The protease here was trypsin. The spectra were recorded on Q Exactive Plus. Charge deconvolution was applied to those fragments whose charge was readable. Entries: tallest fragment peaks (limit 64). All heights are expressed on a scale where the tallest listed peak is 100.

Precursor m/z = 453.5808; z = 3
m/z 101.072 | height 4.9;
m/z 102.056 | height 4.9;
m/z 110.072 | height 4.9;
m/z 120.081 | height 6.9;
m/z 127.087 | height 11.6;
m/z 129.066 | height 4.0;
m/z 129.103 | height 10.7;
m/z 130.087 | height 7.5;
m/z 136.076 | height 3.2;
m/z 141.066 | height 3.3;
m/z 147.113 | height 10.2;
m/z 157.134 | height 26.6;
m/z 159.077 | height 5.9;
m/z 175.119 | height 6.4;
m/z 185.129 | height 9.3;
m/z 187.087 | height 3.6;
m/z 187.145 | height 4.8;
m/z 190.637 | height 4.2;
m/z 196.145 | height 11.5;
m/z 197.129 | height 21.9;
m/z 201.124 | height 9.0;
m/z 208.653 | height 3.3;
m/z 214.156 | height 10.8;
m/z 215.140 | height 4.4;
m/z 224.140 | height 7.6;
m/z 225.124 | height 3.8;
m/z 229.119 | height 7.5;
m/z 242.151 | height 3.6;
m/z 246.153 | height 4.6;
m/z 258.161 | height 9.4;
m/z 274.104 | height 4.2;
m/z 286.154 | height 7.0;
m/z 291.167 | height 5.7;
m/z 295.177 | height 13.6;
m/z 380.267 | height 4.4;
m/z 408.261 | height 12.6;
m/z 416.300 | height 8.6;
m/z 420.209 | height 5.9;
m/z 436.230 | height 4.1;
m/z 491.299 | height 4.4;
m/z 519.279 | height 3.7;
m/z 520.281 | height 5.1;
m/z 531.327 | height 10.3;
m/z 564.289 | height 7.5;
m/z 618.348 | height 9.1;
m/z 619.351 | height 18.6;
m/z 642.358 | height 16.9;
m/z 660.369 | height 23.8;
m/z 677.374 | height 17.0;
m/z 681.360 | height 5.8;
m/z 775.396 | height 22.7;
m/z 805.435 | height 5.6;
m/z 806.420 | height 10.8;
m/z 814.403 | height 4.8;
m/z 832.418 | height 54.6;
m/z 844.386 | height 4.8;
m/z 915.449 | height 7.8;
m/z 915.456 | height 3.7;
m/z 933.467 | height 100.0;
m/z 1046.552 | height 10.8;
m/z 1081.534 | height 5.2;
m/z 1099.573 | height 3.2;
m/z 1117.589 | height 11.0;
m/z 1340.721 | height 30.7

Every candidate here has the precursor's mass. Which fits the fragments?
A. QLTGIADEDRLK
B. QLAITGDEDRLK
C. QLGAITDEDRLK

It's B: QLAITGDEDRLK.

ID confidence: 99%
Fragment annotation: a1 101.072, immonium E 102.056, y1-H2O 129.103, y1-NH3 130.087, internal TG-H2O 141.066, y1 147.113, internal LA-CO 157.134, internal TG 159.077, internal LA 185.129, internal IT-CO 187.145, internal IT-H2O 197.129, y3²⁺ 208.653, a2 214.156, internal IT 215.140, b2-H2O 224.140, b2-NH3 225.124, b2 242.151, internal TGD 274.104, b3-H2O 295.177, b4-H2O 408.261, y3 416.300, y4 531.327, y5-H2O 642.358, y5 660.369, b7-H2O 681.360, y6 775.396, y7-H2O 814.403, y7 832.418, y8-H2O 915.456, y8 933.467, y9 1046.552, b10-H2O 1081.534, y10-H2O 1099.573, y10 1117.589